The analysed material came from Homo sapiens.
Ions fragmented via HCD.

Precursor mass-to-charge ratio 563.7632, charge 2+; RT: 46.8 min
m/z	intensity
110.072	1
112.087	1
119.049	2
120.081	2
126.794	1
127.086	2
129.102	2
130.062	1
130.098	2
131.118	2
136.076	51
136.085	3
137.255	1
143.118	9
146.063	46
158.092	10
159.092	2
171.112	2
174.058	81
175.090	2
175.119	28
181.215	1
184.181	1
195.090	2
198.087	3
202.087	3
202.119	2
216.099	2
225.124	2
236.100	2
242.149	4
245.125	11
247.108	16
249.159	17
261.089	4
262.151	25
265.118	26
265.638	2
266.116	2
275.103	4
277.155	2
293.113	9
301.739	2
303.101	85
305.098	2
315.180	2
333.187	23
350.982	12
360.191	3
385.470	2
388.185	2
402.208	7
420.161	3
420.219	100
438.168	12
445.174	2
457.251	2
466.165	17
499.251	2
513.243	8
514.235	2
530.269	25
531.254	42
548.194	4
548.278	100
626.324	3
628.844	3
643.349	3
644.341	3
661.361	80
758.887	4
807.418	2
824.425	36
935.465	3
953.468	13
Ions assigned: 175.119: y1 +R; 262.151: y2 +S; 333.187: y3 +A; 420.219: y4 +S; 548.278: y5 +Q; 661.361: y6 +L; 824.425: y7 +Y; 953.468: y8 +E; 174.058: b1 +(ac)-M; 303.101: b2 +E; 466.165: b3 +Y; 158.092: y1-17; 245.125: y2-17; 315.180: y3-18; 402.208: y4-18; 530.269: y5-18; 531.254: y5-17; 265.638: y5-18^2+; 643.349: y6-18; 644.341: y6-17; 935.465: y8-18; 146.063: a1; 275.103: a2; 438.168: a3; 198.087: int. QS-18; 216.099: int. QS; 242.149: int. LQ; 249.159: int. YL-28; 265.118: int. EY-28; 277.155: int. YL; 293.113: int. EY; 112.087: Imm-R-17; 136.076: Imm-Y
Rank 1: (ac)-MEYLQSASR, probability 0.99
Calculated monoisotopic mass: 1125.5125 Da
Precursor error: -0.5 ppm
Matched intensity: 87%
Protein match: Receptor-type tyrosine-protein phosphatase R (PTPRR, Q15256)
Location: 368-376
Taxon: Homo sapiens
Observed mass: 1125.512 Da
Residues the ladder does not order: none